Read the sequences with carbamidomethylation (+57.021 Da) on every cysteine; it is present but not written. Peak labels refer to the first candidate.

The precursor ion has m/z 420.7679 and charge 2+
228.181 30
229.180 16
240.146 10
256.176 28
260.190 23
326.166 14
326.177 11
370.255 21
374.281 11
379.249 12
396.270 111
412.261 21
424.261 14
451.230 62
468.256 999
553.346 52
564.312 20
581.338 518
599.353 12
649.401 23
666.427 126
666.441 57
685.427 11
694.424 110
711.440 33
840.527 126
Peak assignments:
228.18: a2
256.18: b2
412.26: parent-NH3++
451.23: b4-NH3
468.26: b4
553.35: a5
564.31: b5-NH3
581.34: b5
666.43: y6-H2O
694.42: b6
840.53: parent
Interpretation: RVPDLIK - 0.98
Formula: C38H69N11O10 | Theoretical neutral mass: 839.5229 Da | Precursor mass error: -1.9 ppm | Bond coverage: 4 of 6 | Protein: M14 peptidase-family protein (CCNA_01036, A0A0H3C6B8) | Location: 587-593 | Species: Caulobacter vibrioides | Order not shown by the fragments: R1-V2, P3-D4

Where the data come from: Source species: Caulobacter vibrioides NA1000. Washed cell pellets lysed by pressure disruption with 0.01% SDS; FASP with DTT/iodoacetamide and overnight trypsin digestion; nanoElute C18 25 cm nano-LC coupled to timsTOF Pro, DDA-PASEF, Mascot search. The proteins underwent trypsin digestion. Analysis was carried out on timsTOF Pro.